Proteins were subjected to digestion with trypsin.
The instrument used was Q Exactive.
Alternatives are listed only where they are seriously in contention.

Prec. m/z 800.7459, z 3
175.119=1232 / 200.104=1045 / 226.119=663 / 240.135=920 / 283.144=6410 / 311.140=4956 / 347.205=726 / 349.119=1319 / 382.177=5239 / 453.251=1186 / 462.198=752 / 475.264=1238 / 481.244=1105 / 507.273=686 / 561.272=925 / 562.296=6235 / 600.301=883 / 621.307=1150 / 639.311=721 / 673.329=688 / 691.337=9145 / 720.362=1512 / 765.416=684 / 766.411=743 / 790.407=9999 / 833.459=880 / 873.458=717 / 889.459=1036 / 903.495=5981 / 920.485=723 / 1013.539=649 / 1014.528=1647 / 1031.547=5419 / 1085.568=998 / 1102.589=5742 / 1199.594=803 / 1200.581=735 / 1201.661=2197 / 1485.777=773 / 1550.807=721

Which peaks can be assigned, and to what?
175.12 is y1 +R | 347.21 is y3 +TA | 475.26 is y4 +Q | 562.30 is y5 +S | 691.34 is y6 +E | 790.41 is y7 +V | 903.50 is y8 +L | 1031.55 is y9 +Q | 1102.59 is y10 +A | 1201.66 is y11 +V | 311.14 is b2 +FY | 382.18 is b3 +A | 481.24 is b4 +V | 639.31 is b6 +GT | 1199.59 is b11 | 673.33 is y6-H2O | 1013.54 is y9-H2O | 1014.53 is y9-NH3 | 507.27 is y9-H2O++ | 1085.57 is y10-NH3 | 1485.78 is y14-CH4SO | 621.31 is b6-H2O | 720.36 is b7-H2O | 833.46 is b8-H2O | 920.49 is b9-H2O | 283.14 is a2 | 453.25 is a4 | 200.10 is int(AQ) | 349.12 is int(SNM[+15.9949])

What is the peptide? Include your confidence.
* FYAVGTVLSNM[+15.9949]VAQLVESQTAR, almost certain

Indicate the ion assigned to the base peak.
m/z 790.407 is identified as y7, representing the last 7 residues (VESQTAR), charge 1+.

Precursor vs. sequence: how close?
From the calculated m/z, 800.7458, an error of +0.2 ppm follows.

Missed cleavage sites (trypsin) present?
Missed sites: 0.